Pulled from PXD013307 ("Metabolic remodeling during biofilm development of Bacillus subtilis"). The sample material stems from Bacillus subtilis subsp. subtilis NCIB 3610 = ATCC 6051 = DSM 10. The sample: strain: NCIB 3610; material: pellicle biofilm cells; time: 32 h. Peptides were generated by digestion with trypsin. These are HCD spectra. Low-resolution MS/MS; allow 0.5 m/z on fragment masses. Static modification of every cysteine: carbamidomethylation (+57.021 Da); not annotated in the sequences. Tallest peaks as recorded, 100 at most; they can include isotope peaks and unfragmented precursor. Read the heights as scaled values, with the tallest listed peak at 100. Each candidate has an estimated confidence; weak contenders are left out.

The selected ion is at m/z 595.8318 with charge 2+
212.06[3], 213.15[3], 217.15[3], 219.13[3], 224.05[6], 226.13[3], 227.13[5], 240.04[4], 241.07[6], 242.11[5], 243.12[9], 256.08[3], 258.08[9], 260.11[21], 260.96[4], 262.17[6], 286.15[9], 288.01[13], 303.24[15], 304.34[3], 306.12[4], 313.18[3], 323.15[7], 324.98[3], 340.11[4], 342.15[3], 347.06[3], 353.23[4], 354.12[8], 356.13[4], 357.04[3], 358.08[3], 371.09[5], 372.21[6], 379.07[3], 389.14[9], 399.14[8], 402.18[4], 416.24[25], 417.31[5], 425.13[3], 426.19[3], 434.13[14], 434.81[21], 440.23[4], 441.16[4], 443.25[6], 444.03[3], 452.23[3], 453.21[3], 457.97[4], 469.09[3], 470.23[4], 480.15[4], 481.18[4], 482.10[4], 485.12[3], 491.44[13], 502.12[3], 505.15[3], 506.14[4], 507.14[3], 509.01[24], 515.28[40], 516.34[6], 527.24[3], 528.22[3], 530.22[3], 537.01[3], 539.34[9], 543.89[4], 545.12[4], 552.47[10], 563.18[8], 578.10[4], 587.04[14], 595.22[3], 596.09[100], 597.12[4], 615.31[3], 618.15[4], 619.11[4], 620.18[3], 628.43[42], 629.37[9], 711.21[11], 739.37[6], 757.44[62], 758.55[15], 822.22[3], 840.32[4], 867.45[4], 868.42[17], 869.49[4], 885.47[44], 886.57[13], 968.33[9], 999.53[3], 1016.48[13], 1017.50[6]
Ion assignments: 286.15 y2-17; 288.01 b3-18; 303.24 y2; 306.12 b3; 416.24 y3; 417.31 y3 isotope; 434.13 b4; 443.25 y7(2+); 509.01 y8(2+) or b9(2+); 515.28 y4; 516.34 y4 isotope; 552.47 y9(2+); 563.18 b5; 587.04 parent-18(2+); 628.43 y5; 629.37 y5 isotope; 757.44 y6; 758.55 y6 isotope; 867.45 y7-18; 885.47 y7; 886.57 y7 isotope; 1016.48 b9 or y8
Rank 1: SSMQEIVIKR
Confidence: high, 99%
Alternatives: none found
Mods: none; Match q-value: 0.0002; Protein: Spore coat protein O (cotO, O31622); Residues: 29-38; Organism: Bacillus subtilis